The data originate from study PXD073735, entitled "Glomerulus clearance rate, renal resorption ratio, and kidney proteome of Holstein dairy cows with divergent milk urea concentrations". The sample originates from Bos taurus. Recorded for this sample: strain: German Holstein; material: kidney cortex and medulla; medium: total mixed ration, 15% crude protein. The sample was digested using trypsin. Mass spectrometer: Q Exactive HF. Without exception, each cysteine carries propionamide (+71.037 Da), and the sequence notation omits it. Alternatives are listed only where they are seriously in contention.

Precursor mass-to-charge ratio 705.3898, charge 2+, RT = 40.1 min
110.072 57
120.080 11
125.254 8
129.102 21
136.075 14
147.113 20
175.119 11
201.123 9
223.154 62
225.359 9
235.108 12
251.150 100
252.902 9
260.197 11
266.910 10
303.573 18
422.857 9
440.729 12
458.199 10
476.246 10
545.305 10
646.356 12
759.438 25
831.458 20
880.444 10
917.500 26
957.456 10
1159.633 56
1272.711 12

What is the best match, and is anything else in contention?
HLSQITEAAQALK [firm, 99%]

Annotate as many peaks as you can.
110.072 immonium H; 129.102 y1-H2O; 147.113 y1; 201.123 internal-LS; 223.154 a2; 251.150 b2; 260.197 y2; 440.729 b8 2+; 476.246 b9 2+; 831.458 y8; 880.444 b8; 1159.633 y11; 1272.711 y12

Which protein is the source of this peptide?
Dysferlin (DYSF, A6QQP7), residues 749 to 761.

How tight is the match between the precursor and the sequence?
m/z calculated: 705.3910. Resulting error: -1.7 ppm.